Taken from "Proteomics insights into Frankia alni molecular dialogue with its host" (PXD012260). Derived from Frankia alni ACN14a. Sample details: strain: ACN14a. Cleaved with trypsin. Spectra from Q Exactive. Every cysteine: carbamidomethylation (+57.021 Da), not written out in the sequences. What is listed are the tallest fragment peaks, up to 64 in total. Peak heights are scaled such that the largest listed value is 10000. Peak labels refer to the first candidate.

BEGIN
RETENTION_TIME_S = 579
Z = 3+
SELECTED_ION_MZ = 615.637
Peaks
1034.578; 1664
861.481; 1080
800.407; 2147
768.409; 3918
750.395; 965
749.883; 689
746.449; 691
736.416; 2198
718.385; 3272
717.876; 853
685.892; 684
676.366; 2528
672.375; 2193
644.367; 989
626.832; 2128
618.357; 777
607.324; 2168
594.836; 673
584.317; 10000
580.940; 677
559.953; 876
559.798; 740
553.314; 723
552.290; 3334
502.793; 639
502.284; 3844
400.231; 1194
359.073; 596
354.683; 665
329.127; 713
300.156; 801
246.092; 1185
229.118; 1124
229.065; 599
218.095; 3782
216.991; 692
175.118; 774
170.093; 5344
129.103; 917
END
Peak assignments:
175.118 → y1 +R
400.231 → y3 +PQ
672.375 → y6 +GSK
1034.578 → y9 +PHK
553.314 → y10(2+) +A
626.832 → y11(2+) +M[Oxidation]
676.366 → y12(2+) +V
749.883 → y13(2+) +M[Oxidation]
800.407 → y14(2+) +T
246.092 → b2 +NM
594.836 → y11-CH4SO(2+)
644.367 → y12-CH4SO(2+)
768.409 → y14-CH4SO(2+)
229.065 → b2-NH3
329.127 → b3-H2O
218.095 → a2
Likeliest peptide: NMTM[Oxidation]VM[Oxidation]APHKGSKPQR (prob. 99%)
Elemental formula: C75H129N25O23S3
Intensity explained: 38%
Neutral mass: 1843.889 Da
Probable second peptide in the scan: LDAADKTVDRK (2+), giving b2 229.118, b3 300.156, y5 618.357, y6 746.449, y7 861.481